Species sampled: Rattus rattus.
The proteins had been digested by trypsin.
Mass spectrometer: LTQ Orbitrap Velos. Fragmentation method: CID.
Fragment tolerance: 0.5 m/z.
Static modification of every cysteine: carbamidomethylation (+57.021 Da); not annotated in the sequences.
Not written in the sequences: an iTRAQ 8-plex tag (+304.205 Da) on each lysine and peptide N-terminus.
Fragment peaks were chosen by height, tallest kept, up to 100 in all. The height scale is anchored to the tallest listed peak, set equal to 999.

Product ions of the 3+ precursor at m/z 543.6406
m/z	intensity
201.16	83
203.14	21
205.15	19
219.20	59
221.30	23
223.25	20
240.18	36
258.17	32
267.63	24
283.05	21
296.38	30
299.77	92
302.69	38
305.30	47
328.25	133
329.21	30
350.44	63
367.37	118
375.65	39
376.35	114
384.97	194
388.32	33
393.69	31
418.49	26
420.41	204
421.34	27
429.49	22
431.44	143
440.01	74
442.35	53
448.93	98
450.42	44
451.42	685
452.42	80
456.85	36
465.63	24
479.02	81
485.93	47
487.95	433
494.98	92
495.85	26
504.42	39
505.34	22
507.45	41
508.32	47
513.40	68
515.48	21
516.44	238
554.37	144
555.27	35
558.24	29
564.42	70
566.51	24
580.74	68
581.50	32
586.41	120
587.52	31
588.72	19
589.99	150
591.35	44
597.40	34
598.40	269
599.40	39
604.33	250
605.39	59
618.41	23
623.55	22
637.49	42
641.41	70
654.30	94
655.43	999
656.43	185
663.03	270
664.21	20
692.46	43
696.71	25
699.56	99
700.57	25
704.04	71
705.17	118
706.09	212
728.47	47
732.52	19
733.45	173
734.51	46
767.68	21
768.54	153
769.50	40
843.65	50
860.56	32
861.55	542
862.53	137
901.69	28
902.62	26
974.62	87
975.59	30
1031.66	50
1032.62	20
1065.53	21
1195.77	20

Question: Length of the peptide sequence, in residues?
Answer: 9 residues.

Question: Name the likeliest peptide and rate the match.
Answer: DIAEQLGM[+15.9949]K (prob. 99%)

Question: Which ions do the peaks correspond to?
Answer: 299.77: y2++; 328.25: y3++; 367.37: b4++; 384.97: y4++; 420.41: b1+; 421.34: b1+ 13C; 431.44: b5++; 448.93: y5++; 451.42: y1+; 452.42: y1+ 13C; 479.02: b6-H2O++; 487.95: b6++; 513.40: y6++; 516.44: b7++; 586.41: b3-H2O+; 587.52: b3-H2O+ 13C; 589.99: b8++; 598.40: y2+; 599.40: y2+ 13C; 604.33: b3+; 655.43: y3+; 656.43: y3+ 13C; 733.45: b4+; 734.51: b4+ 13C; 768.54: y4+; 769.50: y4+ 13C; 861.55: b5+; 862.53: b5+ 13C; 974.62: b6+; 975.59: b6+ 13C; 1031.66: b7+; 1032.62: b7+ 13C

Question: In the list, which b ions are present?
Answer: b1, b3, b4, b5, b6, b7 and b8.

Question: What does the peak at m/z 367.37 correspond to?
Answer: That's b4++ at m/z 367.37, in other words the first 4 residues (DIAE), charge 2+.

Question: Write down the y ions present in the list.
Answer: y1, y2, y3, y4, y5 and y6.